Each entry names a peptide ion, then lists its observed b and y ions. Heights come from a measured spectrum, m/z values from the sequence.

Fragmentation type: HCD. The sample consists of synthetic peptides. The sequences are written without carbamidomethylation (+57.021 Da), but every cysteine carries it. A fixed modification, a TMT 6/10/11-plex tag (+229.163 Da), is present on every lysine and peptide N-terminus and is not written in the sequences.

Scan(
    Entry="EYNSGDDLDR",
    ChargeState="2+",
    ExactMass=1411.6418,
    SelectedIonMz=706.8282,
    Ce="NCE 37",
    m_z=[175.1190,403.2299,1010.4265,518.2569,359.2128,895.3995,1238.5375,636.3190,1054.4436,522.2761,723.3511,777.3373,891.3802,780.3726,290.1459,690.3053,1123.5105,633.2839],
    rel_int=[100,70,64,49,40,33,26,23,23,18,10,9,9,8,7,5,5,3],
    label=["y(1)","y(3)","b(7)","y(4)","b(1)","b(6)","b(9)","b(3)","y(9)","b(2)","b(4)","y(7)","y(8)","b(5)","y(2)","y(6)","b(8)","y(5)"]
)

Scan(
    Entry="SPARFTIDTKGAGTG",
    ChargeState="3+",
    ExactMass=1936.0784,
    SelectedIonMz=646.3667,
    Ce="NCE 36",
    m_z=[559.3138,820.4726,317.2022,321.2003,810.9490,485.2921,935.4995,719.4249,177.0870,501.8003,1117.6204,445.2583,1048.5836,609.8376,1149.6312,234.1084,1296.6997,362.1670,788.4617],
    rel_int=[100,51,38,23,13,12,12,9,8,6,6,5,5,4,4,3,3,2,2],
    label=["b(8)^2","y(7)","b(1)","b(4)^2","y(14)^2","b(3)","y(8)","y(6)","y(2)","b(7)^2","b(8)","b(6)^2","y(9)","b(9)^2","y(10)","y(3)","y(11)","y(5)","b(5)"]
)

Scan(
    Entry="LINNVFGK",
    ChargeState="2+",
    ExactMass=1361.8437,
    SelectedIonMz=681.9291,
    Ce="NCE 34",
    m_z=[343.2543,580.3656,907.5199,456.3383,1020.6039,433.2972,783.4926,684.4242,679.4340,570.3813,793.4769,930.5610,376.2757,987.5825],
    rel_int=[100,75,65,63,52,49,49,46,28,26,25,19,18,7],
    label=["b(1)","y(3)","y(6)","b(2)","y(7)","y(2)","b(5)","b(4)","y(4)","b(3)","y(5)","b(6)","y(1)","b(7)"]
)

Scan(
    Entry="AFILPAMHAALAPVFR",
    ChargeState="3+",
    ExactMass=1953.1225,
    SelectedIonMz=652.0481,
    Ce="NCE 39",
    m_z=[674.4438,561.3598,844.5040,773.4669,842.5338,448.2757,973.5742,518.3085,702.4297,589.3456,555.8202,175.1190,591.3387,981.5629,626.8573,301.2073,491.2851,771.4966,1280.6932,322.1874,1112.6034,683.3994,1183.6405,640.8502,718.9179],
    rel_int=[100,72,67,57,49,37,29,25,25,23,22,19,19,17,14,13,12,6,6,4,4,3,3,2,1],
    label=["b(4)","b(3)","y(8)","y(7)","b(6)","b(2)","b(7)","y(4)","y(6)","y(5)","b(8)^2","y(1)","b(9)^2","y(9)","b(10)^2","b(1)","y(9)^2","b(5)","y(12)","y(2)","y(10)","b(11)^2","y(11)","y(12)^2","b(12)^2"]
)

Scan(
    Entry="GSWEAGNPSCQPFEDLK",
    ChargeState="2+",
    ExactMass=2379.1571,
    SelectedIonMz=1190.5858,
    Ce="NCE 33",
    m_z=[489.3598,931.4471,977.5505,689.3456,376.2757,1449.7245,760.3827,604.3867,817.4042,1403.6211,560.3030,374.2237,733.4293,1275.5625,1105.6091,1115.5319,1265.6398,287.1917,1352.6718,1620.7889,1691.8260,1891.8119,725.3659,880.4977,1028.4999,1563.7675],
    rel_int=[100,92,61,50,40,31,28,23,21,18,15,14,13,8,7,7,7,6,5,5,5,5,4,3,3,3],
    label=["y(2)","b(7)","y(6)","b(4)","y(1)","y(10)","b(5)","y(3)","b(6)","b(11)","b(3)","b(2)","y(4)","b(10)","y(7)","b(9)","y(8)","b(1)","y(9)","y(12)","y(13)","b(15)","y(10)^2","y(5)","b(8)","y(11)"]
)

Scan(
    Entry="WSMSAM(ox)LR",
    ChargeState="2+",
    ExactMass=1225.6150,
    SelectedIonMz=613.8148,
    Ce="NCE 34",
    m_z=[175.1190,792.3912,416.2495,721.3541,288.2030,503.2816,634.3220,811.3801,939.4266,593.3076,724.3480,1052.5106],
    rel_int=[100,71,64,36,21,21,21,21,21,7,7,7],
    label=["y(1)","b(5)","b(1)","b(4)","y(2)","b(2)","b(3)","y(7)","b(6)","y(5)","y(6)","b(7)"]
)

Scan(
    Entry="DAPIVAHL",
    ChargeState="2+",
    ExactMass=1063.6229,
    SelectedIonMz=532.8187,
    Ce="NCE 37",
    m_z=[626.3711,269.1608,725.4395,796.4766,416.2343,513.2870,345.1971,340.1979,467.2714,439.2664,649.4032,720.4403],
    rel_int=[100,86,75,67,55,22,19,17,5,4,1,1],
    label=["b(4)","y(2)","b(5)","b(6)","b(2)","b(3)","b(1)","y(3)","b(7)^2","y(4)","y(6)","y(7)"]
)

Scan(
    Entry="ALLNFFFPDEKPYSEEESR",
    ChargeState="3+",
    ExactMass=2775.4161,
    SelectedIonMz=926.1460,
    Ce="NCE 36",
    m_z=[741.8673,641.4184,788.4868,996.4269,414.2914,262.1510,301.2073,935.5552,847.9072,527.3754,1082.6237,677.3460,1694.8071,175.1190,1294.7034,891.0056,921.4414,391.1936,520.2361,736.3108,1125.5312,1482.7274,1301.6595,994.9756,1068.5098,1182.0732,1353.6848,1423.7460,649.2787,899.3741,1193.6222,1238.6154,1258.1436,799.3808,1597.7543,1841.8755,1021.0636,1064.5796,1129.1010,939.5319,1988.9438],
    rel_int=[100,89,81,75,74,70,69,62,54,50,39,34,28,26,26,25,25,21,20,12,11,11,10,9,9,9,7,6,5,5,5,5,5,4,4,4,3,3,3,2,2],
    label=["y(10)^2","b(4)","b(5)","y(8)","b(2)","y(2)","b(1)","b(6)","y(12)^2","b(3)","b(7)","y(9)^2","y(12)","y(1)","b(9)","b(11)^2","y(13)^2","y(3)","y(4)","y(6)","y(16)^2","y(10)","b(18)^2","y(14)^2","y(15)^2","y(17)^2","y(9)","b(10)","y(5)","y(7)","b(16)^2","y(18)^2","b(17)^2","y(11)^2","y(11)","y(13)","b(13)^2","b(14)^2","b(15)^2","b(12)^2","y(14)"]
)